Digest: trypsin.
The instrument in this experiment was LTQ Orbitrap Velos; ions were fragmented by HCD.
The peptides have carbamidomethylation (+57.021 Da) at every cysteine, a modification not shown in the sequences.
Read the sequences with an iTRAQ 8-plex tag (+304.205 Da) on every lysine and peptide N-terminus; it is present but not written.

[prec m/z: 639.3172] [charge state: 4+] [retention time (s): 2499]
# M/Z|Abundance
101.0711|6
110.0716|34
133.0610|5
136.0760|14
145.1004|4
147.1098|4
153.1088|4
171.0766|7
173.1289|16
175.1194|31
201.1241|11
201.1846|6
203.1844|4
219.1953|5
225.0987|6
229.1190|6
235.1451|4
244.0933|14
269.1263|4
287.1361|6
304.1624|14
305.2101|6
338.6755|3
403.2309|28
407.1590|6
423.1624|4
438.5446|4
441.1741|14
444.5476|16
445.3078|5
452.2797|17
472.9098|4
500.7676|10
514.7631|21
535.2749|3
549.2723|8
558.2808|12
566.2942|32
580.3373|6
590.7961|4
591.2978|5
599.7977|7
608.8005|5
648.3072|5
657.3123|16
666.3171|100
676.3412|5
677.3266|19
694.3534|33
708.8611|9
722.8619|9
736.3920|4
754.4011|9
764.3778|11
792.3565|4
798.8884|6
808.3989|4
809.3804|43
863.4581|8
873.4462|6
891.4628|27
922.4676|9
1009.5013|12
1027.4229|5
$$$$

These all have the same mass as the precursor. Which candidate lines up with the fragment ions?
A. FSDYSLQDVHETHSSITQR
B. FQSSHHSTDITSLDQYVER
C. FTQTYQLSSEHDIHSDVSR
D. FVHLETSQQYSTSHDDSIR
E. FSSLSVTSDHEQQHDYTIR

(B)
Matching b and y ions: 2 for A, 19 for B, 2 for C, 3 for D and 2 for E.

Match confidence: secure, 99%
Peak labels:
ion	m/z
y(1)	175.12
y(2)	304.16
y(3)	403.23
y(4)	566.29
y(5)	694.35
y(6)	809.38
y(7)	922.47
y(8)	1009.50
b(1)	452.28
b(2)	580.34
b(4)	754.40
b(5)	891.46
b(6)^2	514.76
b(7)^2	558.28
b(8)^2	608.80
b(9)^2	666.32
b(9)^3	444.55
b(10)^2	722.86
b(13)^2	873.45
y(2)-NH3	287.14
y(4)-NH3	549.27
y(5)-H2O	676.34
y(5)-NH3	677.33
y(5)-H2O^2	338.68
y(6)-NH3	792.36
b(4)-H2O	736.39
b(8)-H2O^2	599.80
b(9)-H2O^2	657.31
b(11)-H2O^2	764.38
a(5)	863.46
int SL-CO	173.13
int SL	201.12
int SH	225.10
int DI	229.12
int DQ	244.09
int DQY	407.16
int HSTD	441.17
imm. Q	101.07
imm. H	110.07
imm. Y	136.08
intact tag	305.21